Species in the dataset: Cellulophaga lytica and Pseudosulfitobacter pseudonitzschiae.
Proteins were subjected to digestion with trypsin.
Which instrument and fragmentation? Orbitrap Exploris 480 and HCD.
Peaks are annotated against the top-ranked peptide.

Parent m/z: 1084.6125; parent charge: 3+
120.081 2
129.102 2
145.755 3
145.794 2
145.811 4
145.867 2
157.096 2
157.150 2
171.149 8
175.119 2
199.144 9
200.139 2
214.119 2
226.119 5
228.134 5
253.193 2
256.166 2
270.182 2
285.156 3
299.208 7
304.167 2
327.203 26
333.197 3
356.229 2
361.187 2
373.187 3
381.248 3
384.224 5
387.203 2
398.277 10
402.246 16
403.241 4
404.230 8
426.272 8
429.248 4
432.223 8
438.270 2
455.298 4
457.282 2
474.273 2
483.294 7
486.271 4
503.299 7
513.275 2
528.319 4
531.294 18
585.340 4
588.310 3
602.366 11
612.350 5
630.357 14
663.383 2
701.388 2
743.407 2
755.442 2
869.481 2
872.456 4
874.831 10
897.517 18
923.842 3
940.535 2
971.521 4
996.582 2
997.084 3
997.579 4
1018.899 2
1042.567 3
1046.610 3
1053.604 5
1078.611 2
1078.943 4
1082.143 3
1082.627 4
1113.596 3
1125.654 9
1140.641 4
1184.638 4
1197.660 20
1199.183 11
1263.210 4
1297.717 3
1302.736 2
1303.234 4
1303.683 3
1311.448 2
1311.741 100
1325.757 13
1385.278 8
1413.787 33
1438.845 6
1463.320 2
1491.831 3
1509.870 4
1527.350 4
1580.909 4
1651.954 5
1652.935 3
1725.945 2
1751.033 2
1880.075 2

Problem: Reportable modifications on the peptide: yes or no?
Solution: No.

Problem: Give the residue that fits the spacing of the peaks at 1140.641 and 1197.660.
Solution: Spacing 57.019 -> glycine (G), residue mass 57.021.

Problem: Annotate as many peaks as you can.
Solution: 1311.741 y27^2; 1413.787 y29^2; 327.203 b4; 1197.660 y13; 897.517 y9; 402.246 y4; 630.357 b7; 1325.757 y14; 1199.183 y25^2; 602.366 a7; 398.277 a5; 199.144 b2; 1125.654 y24^2; 1385.278 y28^2; 171.149 a2; 426.272 b5; 299.208 a4; 483.294 b6; 1438.845 y15; 612.350 b7-H2O; 228.134 internal-VAG; 1651.954 y18; 1053.604 y11; 226.119 internal-PQ; 1303.234 y27-NH3^2; 1509.870 y16; 455.298 a6; 1078.943 p-NH3^3; 1140.641 y12; 1263.210 y26^2; 1580.909 y17; 1527.350 y32^2; 997.579 y21^2 isotope; 373.187 internal-FPQ; 1491.831 y31^2; 1082.143 y23^2; 1046.610 y22^2; 285.156 internal-AGVG; 381.248 internal-PVIA; 997.084 y21^2; 588.310 y6; 304.167 internal-VGF; 1463.320 y30^2; 270.182 b3; 663.383 y14^2; 120.081 imm. F; 1751.033 y19; 361.187 internal-GVGF; 1725.945 b18-NH3; 214.119 internal-GVG; 1078.611 p-H2O^3; 701.388 y7; 755.442 y16^2; 256.166 internal-AAI; 1880.075 y20; 940.535 y20^2; 996.582 y10; 175.119 y1; 1302.736 y27-H2O^2

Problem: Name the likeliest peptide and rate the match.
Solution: VVAGVGFPQFSAVLEVAAAIKGSGVPVIADGGIR (0.99)

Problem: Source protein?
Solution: Inosine-5'-monophosphate dehydrogenase (guaB, F0RFY9, Cellulophaga lytica), residues 312 to 345.

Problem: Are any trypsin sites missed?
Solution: 1, on the C-terminal side of K21.

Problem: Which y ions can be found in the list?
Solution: y1, y4, y6, y7, y9, y10, y11, y12, y13, y14, y15, y16, y17, y18, y19, y20, y21, y22, y23, y24, y25, y26, y27, y28, y29, y30, y31 and y32.